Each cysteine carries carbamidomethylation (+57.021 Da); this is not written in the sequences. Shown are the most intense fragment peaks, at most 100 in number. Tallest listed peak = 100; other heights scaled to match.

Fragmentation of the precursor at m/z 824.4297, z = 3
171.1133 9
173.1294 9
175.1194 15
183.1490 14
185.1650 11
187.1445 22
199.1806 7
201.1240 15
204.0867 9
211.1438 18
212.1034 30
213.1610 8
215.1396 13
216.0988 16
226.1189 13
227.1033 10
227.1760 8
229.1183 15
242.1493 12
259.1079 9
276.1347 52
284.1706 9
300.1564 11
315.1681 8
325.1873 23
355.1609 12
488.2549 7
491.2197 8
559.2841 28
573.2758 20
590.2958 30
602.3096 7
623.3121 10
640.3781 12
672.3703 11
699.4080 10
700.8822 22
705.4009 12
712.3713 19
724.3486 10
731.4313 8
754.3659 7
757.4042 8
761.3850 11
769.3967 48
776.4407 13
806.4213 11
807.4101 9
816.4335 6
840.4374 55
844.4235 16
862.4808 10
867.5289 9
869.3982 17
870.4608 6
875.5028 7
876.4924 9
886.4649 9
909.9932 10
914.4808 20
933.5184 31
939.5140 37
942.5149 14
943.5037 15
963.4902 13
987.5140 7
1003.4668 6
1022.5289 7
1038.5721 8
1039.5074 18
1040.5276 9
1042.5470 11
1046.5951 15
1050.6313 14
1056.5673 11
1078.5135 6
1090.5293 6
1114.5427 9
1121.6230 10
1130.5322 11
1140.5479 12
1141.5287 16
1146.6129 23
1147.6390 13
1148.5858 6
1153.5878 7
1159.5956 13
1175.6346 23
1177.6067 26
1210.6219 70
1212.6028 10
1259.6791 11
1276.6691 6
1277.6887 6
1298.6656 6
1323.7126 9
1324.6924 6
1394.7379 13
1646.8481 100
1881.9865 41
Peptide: FQTNVPNIYAIGDVVAGPM[Oxidation]LAHK
Confidence: 0.99
Monoisotopic mass: 2470.2679 Da
Error: -0.2 ppm
Explained intensity: 38%
Bonds covered: 14 of 22
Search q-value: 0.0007
Protein: Dihydrolipoyl dehydrogenase (dldh, Q803L1)
Location: 341-363
Organism: Danio rerio
Residues the ladder does not order: F1-Q2, T3-N4, P6-I8, P18-A21, H22-K23
Ion assignments:
226.1189 internal-AGP
242.1493 internal-AIG
259.1079 b2-17
276.1347 b2
284.1706 y2
315.1681 internal-TNV
325.1873 internal-PNI
491.2197 b4
559.2841 internal-PNIYA
573.2758 b5-17
590.2958 b5
672.3703 internal-PNIYAI
705.4009 y7-64
712.3713 y6
769.3967 y7
776.4407 y8-64
840.4374 y8
875.5028 y9-64
914.4808 b8
939.5140 y9
1038.5721 y10
1148.5858 b10
1153.5878 y11
1210.6219 y12
1323.7126 y13
1394.7379 y14
1881.9865 y18

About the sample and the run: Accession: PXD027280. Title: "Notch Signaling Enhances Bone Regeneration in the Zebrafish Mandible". The sample was taken from Danio rerio. The sample: material: regenerating mandible tissue. Proteins were cut into peptides with trypsin. The experiment used Q Exactive HF as its mass spectrometer. Fragments with a clear isotope pattern were recalculated as singly charged ions.